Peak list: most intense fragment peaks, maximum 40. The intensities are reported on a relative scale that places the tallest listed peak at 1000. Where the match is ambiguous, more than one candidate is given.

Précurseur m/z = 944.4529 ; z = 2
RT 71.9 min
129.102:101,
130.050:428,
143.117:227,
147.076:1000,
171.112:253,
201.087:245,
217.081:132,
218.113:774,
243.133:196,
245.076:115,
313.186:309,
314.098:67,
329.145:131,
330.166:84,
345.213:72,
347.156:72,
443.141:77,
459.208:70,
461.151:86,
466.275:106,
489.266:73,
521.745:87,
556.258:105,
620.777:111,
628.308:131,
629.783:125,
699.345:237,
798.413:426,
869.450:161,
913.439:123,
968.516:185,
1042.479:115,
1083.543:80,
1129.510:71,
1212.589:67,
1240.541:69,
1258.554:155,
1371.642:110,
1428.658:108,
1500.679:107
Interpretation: VAPSKWEAVDESELEAQ (confidence 99%)
Mods: none
Calculated monoisotopic mass: 1886.8898 Da
Explained intensity: 77%
Backbone bonds with an ion: 10 of 16
Measured neutral mass: 1886.891 Da
Specificity: one end was not made by the enzyme
Assigned peaks:
130.05: y1-NH3
143.12: a2
147.08: y1
171.11: b2
201.09: y2-NH3
217.08: ES internal
218.11: y2
243.13: EL internal
245.08: DE internal
313.19: PSK internal
329.15: y3-H2O
330.17: SEL internal
347.16: y3
459.21: ESEL internal
461.15: DESE internal
628.31: PSKWE internal
699.35: PSKWEA internal
798.41: b7
869.45: b8
968.52: b9
1083.54: b10
1212.59: b11
1428.66: b13

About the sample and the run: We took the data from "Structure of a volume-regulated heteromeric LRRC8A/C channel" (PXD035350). Species listed for the study: Homo sapiens and Mus musculus. Enzyme used for proteolysis: trypsin. Data acquired on Orbitrap Exploris 480.